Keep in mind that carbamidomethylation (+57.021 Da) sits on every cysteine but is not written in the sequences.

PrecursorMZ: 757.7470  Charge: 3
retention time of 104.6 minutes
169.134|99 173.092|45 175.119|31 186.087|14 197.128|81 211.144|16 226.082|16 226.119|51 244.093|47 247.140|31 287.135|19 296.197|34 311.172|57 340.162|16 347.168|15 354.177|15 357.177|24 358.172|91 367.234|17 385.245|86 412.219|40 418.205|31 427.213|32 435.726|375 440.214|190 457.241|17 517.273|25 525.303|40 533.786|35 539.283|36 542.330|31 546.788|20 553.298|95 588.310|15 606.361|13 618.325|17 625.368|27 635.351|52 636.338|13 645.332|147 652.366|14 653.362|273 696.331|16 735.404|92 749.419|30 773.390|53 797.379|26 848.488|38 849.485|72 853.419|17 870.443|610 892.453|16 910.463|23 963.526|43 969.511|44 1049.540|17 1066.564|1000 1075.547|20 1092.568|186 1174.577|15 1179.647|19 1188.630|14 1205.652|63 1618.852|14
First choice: ATGQPVVPVNEIPVPQGAVAGDR
Reliability: 0.90
Modified residues: none
Formula: C99H163N29O32
Theoretical neutral mass: 2270.2019 Da
Explained intensity: 87%
Bonds covered: 16 of 22
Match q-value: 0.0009
Precursor neutral mass: 2270.219 Da
Residues the ladder does not order: A1-T2, G3-Q4, P5-V7, P8-V9, G21-D22
Assignments:
int. PV-CO	169.134
b2	173.092
y1	175.119
int. GQ	186.087
int. PV	197.128
int. IP	211.144
int. NE-H2O	226.082
int. QP	226.119
int. NE	244.093
int. TGQ	287.135
int. PVV	296.197
int. PVN	311.172
b4-H2O	340.162
y3	347.168
int. PQGA	354.177
int. NEI	357.177
b4	358.172
y4	418.205
y9-NH3++	427.213
y9++	435.726
int. PVNE	440.214
y5	517.273
y11++	533.786
int. PVNEI	553.298
y6	588.310
int. PVVPVN	606.361
a7	625.368
b7-H2O	635.351
b7-NH3	636.338
y7	645.332
b7	653.362
y8	773.390
b9	849.485
y9-NH3	853.419
y9	870.443
b10	963.526
y10	969.511
y11-NH3	1049.540
y11	1066.564
b11-NH3	1075.547
b11	1092.568
y12	1179.647
b12-NH3	1188.630
b12	1205.652
y16	1618.852

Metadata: Recorded for this sample: organism: Homo sapiens; method: Orbitrap Fusion Lumos, trypsin digest, EThcD. Digestion enzyme: trypsin. Fragmentation was done with HCD.